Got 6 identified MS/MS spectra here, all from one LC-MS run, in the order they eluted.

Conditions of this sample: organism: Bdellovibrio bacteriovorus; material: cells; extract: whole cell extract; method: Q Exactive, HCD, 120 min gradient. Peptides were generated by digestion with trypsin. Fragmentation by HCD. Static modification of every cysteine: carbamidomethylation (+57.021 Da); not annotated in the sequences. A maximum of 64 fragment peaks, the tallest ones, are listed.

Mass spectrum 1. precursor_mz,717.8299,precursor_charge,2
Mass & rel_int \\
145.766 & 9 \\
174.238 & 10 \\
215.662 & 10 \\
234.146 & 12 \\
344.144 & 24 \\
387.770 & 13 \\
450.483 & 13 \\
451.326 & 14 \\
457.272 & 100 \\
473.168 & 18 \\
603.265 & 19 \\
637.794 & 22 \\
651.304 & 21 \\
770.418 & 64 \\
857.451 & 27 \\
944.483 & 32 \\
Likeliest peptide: EDVM(+15.99)SSGGGAAPAAAK
Reliability: strong
Precursor mass error: -0.3 ppm
Measured neutral mass: 1433.645 Da
Marked peaks: 770.42 (y10), 857.45 (y11 +S), 944.48 (y12 +S), 344.14 (b3 +EDV), 473.17 (b4-H2O)

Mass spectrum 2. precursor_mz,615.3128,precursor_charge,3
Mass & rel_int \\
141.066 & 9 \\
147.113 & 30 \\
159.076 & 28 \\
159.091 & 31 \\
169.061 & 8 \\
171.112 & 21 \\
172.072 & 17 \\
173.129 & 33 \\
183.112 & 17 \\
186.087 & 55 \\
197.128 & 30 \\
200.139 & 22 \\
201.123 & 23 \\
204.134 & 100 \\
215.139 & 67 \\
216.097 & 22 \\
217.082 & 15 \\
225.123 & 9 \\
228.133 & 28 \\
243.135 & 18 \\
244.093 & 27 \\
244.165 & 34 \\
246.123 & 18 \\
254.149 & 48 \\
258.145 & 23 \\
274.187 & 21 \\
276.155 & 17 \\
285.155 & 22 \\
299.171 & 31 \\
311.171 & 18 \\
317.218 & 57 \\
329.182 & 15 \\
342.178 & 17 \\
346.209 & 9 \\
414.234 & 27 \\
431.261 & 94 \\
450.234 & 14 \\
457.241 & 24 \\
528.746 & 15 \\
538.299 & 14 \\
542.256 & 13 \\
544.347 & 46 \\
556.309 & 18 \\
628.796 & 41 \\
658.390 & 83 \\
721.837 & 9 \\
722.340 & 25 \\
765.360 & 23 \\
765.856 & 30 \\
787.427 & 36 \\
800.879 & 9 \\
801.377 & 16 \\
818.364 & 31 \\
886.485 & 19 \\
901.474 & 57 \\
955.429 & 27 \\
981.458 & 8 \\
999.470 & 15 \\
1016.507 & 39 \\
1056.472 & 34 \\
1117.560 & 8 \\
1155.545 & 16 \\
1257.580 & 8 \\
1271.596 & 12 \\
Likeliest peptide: ASIGQVGNTDNENINLGK
Reliability: very strong
Precursor mass error: +5.1 ppm
Measured neutral mass: 1842.917 Da
Marked peaks: 147.11 (y1 +K), 204.13 (y2 +G), 317.22 (y3 +L), 431.26 (y4 +N), 544.35 (y5 +I), 658.39 (y6 +N), 787.43 (y7 +E), 901.47 (y8 +N), 1016.51 (y9 +D), 1117.56 (y10 +T), 159.08 (b2 +AS), 329.18 (b4 +IG), 457.24 (b5 +Q), 556.31 (b6 +V), 414.23 (y4-NH3), 999.47 (y9-NH3), 1271.60 (y12-NH3), 141.07 (b2-H2O), 254.15 (b3-H2O), 311.17 (b4-H2O), 538.30 (b6-H2O), 244.17 (a3), 171.11 (int. IG), 172.07 (int. GN), 173.13 (int. SI-CO), 183.11 (int. SI-H2O), 186.09 (int. GQ), 200.14 (int. QV-CO), 201.12 (int. SI), 216.10 (int. NT), 217.08 (int. TD), 228.13 (int. QV), 244.09 (int. NE), 258.15 (int. SIG), 285.16 (int. GQV), 299.17 (int. IGQ), 342.18 (int. NIN)
Likely also present: ELASWTVTHFEHEEK (3+, m/z 614.96): 243.14 (b2), 276.16 (y2), 542.26 (y4), 818.36 (y6), 955.43 (y7), 1056.47 (y8), 1155.55 (y9)

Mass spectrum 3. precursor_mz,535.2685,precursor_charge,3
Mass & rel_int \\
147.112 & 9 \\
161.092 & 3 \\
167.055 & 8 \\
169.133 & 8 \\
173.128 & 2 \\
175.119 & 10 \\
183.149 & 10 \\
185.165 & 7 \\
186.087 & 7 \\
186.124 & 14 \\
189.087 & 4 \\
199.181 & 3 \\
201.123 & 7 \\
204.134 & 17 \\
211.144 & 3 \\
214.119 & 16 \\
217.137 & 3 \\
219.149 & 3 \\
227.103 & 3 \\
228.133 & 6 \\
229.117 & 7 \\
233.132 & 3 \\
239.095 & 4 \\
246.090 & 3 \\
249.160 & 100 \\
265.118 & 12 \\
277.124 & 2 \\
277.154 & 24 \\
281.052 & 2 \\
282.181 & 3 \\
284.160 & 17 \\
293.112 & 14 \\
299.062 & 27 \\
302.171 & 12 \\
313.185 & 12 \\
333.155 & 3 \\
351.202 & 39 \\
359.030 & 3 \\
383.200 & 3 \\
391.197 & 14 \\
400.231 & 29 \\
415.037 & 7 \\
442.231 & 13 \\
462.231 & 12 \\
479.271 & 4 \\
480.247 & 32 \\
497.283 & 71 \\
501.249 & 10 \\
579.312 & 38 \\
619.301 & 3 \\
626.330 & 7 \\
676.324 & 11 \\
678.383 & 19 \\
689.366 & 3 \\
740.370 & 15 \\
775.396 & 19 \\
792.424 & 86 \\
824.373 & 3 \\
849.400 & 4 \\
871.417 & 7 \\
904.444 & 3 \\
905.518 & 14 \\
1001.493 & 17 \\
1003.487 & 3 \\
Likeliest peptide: TSLVFGQMNEPPGAR
Reliability: very strong
Precursor mass error: +0.8 ppm
Measured neutral mass: 1602.784 Da
Marked peaks: 175.12 (y1 +R), 400.23 (y4 +PGA), 497.28 (y5 +P), 626.33 (y6 +E), 740.37 (y7 +N), 871.42 (y8 +M), 189.09 (b2 +TS), 302.17 (b3 +L), 383.20 (y4-NH3), 284.16 (b3-H2O), 161.09 (a2), 333.16 (int. FGQ)

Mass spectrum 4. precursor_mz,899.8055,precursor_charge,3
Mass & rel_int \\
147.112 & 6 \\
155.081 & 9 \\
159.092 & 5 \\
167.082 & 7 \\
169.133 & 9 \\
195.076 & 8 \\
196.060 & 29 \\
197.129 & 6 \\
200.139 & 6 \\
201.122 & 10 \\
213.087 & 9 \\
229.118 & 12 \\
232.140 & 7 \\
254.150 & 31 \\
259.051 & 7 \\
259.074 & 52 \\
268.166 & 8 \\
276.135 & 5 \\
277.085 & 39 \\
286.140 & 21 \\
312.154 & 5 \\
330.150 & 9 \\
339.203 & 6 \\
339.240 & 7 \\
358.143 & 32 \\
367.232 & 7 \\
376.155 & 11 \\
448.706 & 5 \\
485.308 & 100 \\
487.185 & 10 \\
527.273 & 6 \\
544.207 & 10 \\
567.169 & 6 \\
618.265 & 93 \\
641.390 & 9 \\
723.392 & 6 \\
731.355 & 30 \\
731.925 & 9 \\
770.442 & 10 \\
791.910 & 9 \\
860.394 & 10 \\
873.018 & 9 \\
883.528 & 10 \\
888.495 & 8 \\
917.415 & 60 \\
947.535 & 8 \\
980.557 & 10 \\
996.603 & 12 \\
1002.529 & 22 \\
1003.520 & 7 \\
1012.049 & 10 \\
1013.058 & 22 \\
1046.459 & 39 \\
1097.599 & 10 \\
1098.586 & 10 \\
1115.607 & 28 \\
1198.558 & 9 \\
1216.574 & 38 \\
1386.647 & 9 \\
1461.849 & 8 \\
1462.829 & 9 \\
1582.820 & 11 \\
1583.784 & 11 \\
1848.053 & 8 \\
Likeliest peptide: LFQSLDLANIPVGIGLEGELPCEGR
Reliability: strong
Precursor mass error: +3.8 ppm
Measured neutral mass: 2696.395 Da
Marked peaks: 232.14 (y2 +GR), 618.27 (y5 +PCE), 731.36 (y6 +L), 860.39 (y7 +E), 917.42 (y8 +G), 1046.46 (y9 +E), 1216.57 (y11 +GL), 1386.65 (y13 +GI), 1582.82 (y15 +PV), 791.91 (y15^2), 888.50 (b8), 1002.53 (b9 +N), 1115.61 (b10 +I), 1198.56 (y11-H2O), 1097.60 (b10-H2O), 1098.59 (b10-NH3), 254.15 (int. PVG), 367.23 (int. IPVG)

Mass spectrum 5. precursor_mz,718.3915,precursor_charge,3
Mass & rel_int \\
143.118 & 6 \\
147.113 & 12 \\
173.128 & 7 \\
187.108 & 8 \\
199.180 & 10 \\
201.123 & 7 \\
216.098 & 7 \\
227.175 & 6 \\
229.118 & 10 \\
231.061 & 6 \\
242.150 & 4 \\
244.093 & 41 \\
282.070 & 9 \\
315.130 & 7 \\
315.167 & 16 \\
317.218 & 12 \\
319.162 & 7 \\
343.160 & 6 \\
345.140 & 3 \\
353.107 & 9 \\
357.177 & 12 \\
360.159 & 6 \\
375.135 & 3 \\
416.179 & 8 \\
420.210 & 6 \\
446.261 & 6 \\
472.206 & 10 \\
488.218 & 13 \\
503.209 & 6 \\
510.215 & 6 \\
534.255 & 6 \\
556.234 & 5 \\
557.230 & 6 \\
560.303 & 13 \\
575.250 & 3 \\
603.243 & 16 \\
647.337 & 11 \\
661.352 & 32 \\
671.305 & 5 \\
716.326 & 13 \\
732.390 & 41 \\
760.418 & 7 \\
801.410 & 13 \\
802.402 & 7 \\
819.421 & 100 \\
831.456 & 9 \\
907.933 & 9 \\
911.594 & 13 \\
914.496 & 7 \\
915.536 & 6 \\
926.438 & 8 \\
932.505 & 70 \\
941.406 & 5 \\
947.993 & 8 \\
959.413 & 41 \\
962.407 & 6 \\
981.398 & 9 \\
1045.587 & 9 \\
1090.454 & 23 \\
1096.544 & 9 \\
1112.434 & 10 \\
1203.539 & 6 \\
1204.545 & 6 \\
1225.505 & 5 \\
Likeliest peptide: GIPGGHEFTSLILAILNTDGK
Reliability: strong
Precursor mass error: -0.1 ppm
Measured neutral mass: 2152.153 Da
Marked peaks: 147.11 (y1 +K), 319.16 (y3 +DG), 420.21 (y4 +T), 534.26 (y5 +N), 647.34 (y6 +L), 760.42 (y7 +I), 831.46 (y8 +A), 1096.54 (b11), 187.11 (y2-NH3), 315.17 (y6-H2O^2), 143.12 (a2)

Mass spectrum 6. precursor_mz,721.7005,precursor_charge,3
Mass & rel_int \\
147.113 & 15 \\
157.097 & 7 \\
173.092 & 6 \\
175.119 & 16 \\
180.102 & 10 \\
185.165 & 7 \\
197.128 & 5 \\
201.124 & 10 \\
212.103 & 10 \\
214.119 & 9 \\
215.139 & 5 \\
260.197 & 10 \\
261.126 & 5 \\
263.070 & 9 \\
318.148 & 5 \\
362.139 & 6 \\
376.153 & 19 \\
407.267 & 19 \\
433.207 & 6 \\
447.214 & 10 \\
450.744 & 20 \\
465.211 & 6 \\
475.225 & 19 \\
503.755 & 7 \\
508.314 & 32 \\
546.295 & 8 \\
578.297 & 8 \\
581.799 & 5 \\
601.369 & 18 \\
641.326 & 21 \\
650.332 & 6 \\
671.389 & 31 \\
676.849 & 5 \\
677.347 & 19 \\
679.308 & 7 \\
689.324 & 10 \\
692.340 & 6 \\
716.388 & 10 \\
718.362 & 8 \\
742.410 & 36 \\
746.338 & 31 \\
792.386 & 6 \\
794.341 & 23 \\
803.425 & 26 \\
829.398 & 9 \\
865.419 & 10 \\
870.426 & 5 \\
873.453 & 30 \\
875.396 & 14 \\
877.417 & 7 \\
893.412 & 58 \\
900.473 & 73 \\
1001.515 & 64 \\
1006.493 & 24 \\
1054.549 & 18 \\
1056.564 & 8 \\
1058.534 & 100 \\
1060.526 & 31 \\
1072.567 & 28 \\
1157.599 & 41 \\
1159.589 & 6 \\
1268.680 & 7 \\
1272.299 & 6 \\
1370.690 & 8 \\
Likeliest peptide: LM(+15.99)DVVDGFIVGGAMAYTFLK
Reliability: very strong
Precursor mass error: +0.2 ppm
Measured neutral mass: 2162.080 Da
Marked peaks: 147.11 (y1 +K), 260.20 (y2 +L), 407.27 (y3 +F), 508.31 (y4 +T), 742.41 (y6 +AY), 873.45 (y7 +M), 1001.52 (y9 +GA), 1058.53 (y10 +G), 1157.60 (y11 +V), 261.13 (b2 +LM(+15.99)), 376.15 (b3 +D), 475.23 (b4 +V), 689.32 (b6 +VD), 746.34 (b7 +G), 893.41 (b8 +F), 1006.49 (b9 +I), 197.13 (b2-CH4SO), 875.40 (b8-H2O), 865.42 (a8), 157.10 (int. VG), 214.12 (int. VGG), 263.07 (int. M(+15.99)D), 362.14 (int. M(+15.99)DV), 433.21 (int. DGFI)
Likely also present: ASAVENLREEVTAILTLATPSDEVVVR (4+, m/z 721.39): 175.12 (y1), 601.37 (y5), 803.43 (y7), 1072.57 (y10), 1370.69 (b13)